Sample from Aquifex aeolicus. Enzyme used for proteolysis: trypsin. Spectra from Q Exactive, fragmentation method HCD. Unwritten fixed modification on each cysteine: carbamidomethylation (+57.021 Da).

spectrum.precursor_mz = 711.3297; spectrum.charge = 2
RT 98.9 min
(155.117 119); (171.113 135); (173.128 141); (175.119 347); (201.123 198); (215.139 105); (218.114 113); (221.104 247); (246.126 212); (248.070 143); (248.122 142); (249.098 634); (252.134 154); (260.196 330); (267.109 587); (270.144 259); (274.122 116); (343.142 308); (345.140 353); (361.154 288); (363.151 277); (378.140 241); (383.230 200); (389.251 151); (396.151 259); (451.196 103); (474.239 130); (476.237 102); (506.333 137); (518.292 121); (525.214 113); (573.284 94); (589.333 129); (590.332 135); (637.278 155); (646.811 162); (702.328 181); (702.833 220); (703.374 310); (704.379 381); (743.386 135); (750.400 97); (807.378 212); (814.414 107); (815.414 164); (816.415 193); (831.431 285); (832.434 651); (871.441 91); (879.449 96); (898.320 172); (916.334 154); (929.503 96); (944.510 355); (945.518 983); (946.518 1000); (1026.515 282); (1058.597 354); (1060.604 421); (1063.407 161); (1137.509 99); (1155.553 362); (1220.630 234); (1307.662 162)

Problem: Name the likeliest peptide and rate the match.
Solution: {"EHEFEEDFVLK": 0.99}

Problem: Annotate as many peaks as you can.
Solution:
| m/z | ion |
|---|---|
| 260.196 | y2+ +LK |
| 506.333 | y4+ +FV |
| 750.400 | y6+ +ED |
| 879.449 | y7+ +E |
| 1026.515 | y8+ +F |
| 1155.553 | y9+ +E |
| 646.811 | y10++ +H |
| 267.109 | b2+ +EH |
| 396.151 | b3+ +E |
| 916.334 | b7+ |
| 1063.407 | b8+ +F |
| 249.098 | b2-H2O+ |
| 378.140 | b3-H2O+ |
| 525.214 | b4-H2O+ |
| 898.320 | b7-H2O+ |
| 702.328 | precursor-H2O++ |
| 702.833 | precursor-H2O++ isotope |

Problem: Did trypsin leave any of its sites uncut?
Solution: Count: 0.

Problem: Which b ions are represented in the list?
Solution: b2, b3, b7 and b8.

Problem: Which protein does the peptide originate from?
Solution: Metallophosphoesterase TT1561-like domain-containing protein (aq_1956, O67769), residues 145 to 155.

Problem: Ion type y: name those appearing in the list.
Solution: y2, y4, y6, y7, y8, y9 and y10.